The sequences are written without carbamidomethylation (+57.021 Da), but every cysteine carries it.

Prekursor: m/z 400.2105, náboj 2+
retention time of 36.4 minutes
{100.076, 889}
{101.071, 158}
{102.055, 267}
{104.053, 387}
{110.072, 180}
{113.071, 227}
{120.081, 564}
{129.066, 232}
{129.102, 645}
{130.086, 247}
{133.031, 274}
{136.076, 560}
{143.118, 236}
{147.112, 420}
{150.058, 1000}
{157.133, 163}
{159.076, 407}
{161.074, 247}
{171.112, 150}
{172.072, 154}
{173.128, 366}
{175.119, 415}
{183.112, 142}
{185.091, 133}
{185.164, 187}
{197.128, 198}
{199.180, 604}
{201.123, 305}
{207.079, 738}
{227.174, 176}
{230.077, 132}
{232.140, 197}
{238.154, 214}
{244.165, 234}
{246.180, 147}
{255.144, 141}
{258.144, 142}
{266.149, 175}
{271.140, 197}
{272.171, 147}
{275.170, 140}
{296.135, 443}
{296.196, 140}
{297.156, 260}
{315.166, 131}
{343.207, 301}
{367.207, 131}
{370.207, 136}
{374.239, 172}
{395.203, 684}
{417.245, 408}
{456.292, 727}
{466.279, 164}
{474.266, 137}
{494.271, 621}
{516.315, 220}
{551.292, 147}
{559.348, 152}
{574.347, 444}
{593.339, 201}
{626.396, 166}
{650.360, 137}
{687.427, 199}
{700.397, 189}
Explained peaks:
150.058 → y1+ +M
207.079 → y2+ +G
159.076 → b2+ +TG
296.135 → b3+ +H
395.203 → b4+ +V
494.271 → b5+ +V
593.339 → b6+ +V
650.360 → b7+ +G
367.207 → a4+
466.279 → a5+
104.053 → imm(M)
110.072 → imm(H)
Leading candidate: TGHVVVGM
Confidence: confident, 99%
Next best: nothing close
Modifications: none; Explained intensity: 27%; Backbone bonds with an ion: 6 of 7; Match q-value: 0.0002; Protein match: CNH domain-containing protein (Mp_3g21320, A0AAF6B373); Protein positions: 1011-1018; Measured neutral mass: 798.406 Da; Order taken from the database: T1-G2
Likely also present: GDGLLAPR (2+, m/z 399.73): y1+ 175.119, b3+ 230.077, y2+ 272.171, y3+ 343.207, y4+ 456.292, y6+ 626.396

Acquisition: Taxon: Marchantia polymorpha. Conditions of this sample: run type: fraction series; material: thallus with rhizoids; pooled conditions: Tak-1, Tak-2, Mpfer-1, Mpmri-1; extract: strong cation exchange fractionation; fraction: SCX fraction 6. Protease for the digest: trypsin. Note that the data were acquired on Q Exactive Plus with HCD fragmentation.